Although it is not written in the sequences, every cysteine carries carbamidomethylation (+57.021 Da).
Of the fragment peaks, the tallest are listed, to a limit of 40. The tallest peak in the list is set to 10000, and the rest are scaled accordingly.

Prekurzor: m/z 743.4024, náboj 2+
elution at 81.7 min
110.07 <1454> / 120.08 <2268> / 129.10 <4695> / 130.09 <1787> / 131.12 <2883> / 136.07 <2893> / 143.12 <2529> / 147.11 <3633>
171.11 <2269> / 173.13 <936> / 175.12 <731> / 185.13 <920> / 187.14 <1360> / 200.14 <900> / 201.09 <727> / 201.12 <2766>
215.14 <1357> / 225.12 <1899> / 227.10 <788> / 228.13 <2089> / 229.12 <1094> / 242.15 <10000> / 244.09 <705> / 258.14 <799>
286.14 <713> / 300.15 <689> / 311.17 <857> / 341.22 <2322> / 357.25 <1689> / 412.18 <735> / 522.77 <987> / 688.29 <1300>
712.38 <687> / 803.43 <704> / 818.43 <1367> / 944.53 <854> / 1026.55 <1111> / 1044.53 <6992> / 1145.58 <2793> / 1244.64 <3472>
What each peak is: y1 +K (147.11), y3 +PI (357.25), y7 (818.43), y9 +PE (1044.53), y9^2+ (522.77), y10 +T (1145.58), y11 +V (1244.64), b2 +IQ (242.15), b3 +V (341.22), y1-H2O (129.10), y1-NH3 (130.09), b2-NH3 (225.12), int VT-CO (173.13), int QV-CO (200.14), int VT (201.12), int PE (227.10), int QV (228.13), int PEGQ (412.18), int PEGQFE (688.29), immonium F (120.08)
Peptide: IQVTPEGQFEPIK (confidence 0.99)
PTMs: none; Monoisotopic mass: 1484.7875 Da; Explained intensity: 68%; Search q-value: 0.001; Order taken from the database: I1-Q2, P5-E6, G7-E10, P11-I12

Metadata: Enzymatic digestion was performed using trypsin. Spectra were acquired by HCD fragmentation; the instrument was Q Exactive Plus.